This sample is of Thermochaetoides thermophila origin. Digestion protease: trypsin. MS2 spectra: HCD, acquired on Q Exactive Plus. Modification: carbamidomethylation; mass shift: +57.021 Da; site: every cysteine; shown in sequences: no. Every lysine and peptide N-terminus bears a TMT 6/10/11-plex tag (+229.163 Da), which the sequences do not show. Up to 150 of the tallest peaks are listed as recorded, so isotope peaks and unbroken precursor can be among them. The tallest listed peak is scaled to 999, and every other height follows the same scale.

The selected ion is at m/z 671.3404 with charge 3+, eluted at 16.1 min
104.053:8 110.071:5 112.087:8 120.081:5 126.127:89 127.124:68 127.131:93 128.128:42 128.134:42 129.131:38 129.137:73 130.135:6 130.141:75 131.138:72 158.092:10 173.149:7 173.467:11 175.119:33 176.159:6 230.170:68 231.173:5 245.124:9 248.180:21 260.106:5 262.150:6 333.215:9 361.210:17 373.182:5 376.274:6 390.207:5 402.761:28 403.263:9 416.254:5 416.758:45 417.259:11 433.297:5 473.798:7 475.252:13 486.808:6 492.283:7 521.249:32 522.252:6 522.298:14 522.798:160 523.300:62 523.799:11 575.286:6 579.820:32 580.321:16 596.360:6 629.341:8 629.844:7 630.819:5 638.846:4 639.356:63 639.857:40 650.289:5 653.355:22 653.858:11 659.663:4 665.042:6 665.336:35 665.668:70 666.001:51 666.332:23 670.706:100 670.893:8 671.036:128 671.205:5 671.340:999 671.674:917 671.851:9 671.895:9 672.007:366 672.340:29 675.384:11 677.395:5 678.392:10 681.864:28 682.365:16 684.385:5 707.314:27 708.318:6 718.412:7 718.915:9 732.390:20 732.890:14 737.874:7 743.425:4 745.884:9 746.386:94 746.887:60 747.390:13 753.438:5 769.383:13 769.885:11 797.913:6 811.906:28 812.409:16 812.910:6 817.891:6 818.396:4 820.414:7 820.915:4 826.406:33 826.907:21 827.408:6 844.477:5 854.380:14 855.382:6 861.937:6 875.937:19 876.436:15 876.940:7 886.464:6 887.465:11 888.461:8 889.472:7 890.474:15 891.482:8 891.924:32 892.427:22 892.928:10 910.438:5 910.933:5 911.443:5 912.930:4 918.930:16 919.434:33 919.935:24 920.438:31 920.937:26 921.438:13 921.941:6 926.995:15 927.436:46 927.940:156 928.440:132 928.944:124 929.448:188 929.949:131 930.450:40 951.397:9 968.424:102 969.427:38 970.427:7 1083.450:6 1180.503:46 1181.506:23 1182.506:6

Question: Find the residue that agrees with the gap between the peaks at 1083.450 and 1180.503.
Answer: Observed 97.053, residue mass 97.053, matched to proline (P).

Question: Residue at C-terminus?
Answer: Arginine, i.e. R.

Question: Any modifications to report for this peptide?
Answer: No modification to report.

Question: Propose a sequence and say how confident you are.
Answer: MNKPDNFGEMQSR, near certain

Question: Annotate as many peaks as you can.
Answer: M immonium at 104.05 | R-NH3 immonium at 112.09 | F immonium at 120.08 | reporter ion at 126.13 | reporter ion at 127.12 | reporter ion at 127.13 | reporter ion at 128.13 | reporter ion at 128.13 | reporter ion at 129.13 | reporter ion at 129.14 | reporter ion at 130.14 | reporter ion at 130.14 | reporter ion at 131.14 | y1-NH3 at 158.09 | y1 at 175.12 | intact tag at 230.17 | intact tag isotope at 231.17 | y2-NH3 at 245.12 | int(MQ) at 260.11 | y2 at 262.15 | a1 at 333.22 | b1 at 361.21 | y3-NH3 at 373.18 | y3 at 390.21 | b3++ at 416.76 | b3++ isotope at 417.26 | b2 at 475.25 | y4 at 521.25 | y4 isotope at 522.25 | b5++ at 522.80 | b5++ isotope at 523.30 | b5++ 2nd isotope at 523.80 | b6++ at 579.82 | b6++ isotope at 580.32 | y5 at 650.29 | b7++ at 653.36 | b7++ isotope at 653.86 | parent-H2O+++ at 665.34 | parent-NH3+++ at 665.67 | parent-NH3+++ isotope at 666.00 | parent-NH3+++ 2nd isotope at 666.33 | parent+++ at 671.34 | parent+++ isotope at 671.67 | parent+++ 2nd isotope at 672.01 | parent+++ 3rd isotope at 672.34 | b8++ at 681.86 | b8++ isotope at 682.37 | int(NKPD) at 684.39 | y6 at 707.31 | y6 isotope at 708.32 | b9-NH3++ at 737.87 | b9++ at 746.39 | b9++ isotope at 746.89 | b9++ 2nd isotope at 747.39 | y11++ at 769.38 | y11++ isotope at 769.89 | b10++ at 811.91 | b10++ isotope at 812.41 | b10++ 2nd isotope at 812.91 | y12-NH3++ at 817.89 | y12-NH3++ isotope at 818.40 | y12++ at 826.41 | y12++ isotope at 826.91 | y12++ 2nd isotope at 827.41 | y7 at 854.38 | y7 isotope at 855.38 | b11++ at 875.94 | b11++ isotope at 876.44 | b11++ 2nd isotope at 876.94 | b12-H2O++ at 910.44 | b12-H2O++ isotope at 910.93 | y8-NH3 at 951.40 | y8 at 968.42 | y8 isotope at 969.43 | y8 2nd isotope at 970.43 | y9 at 1083.45 | y10 at 1180.50 | y10 isotope at 1181.51 | y10 2nd isotope at 1182.51

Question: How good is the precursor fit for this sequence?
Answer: Referenced to the computed m/z of 671.3413, the error is -1.4 ppm.

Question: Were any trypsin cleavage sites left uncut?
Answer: None present.

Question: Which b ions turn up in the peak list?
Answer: b1, b2, b3, b5, b6, b7, b8, b9, b10 and b11.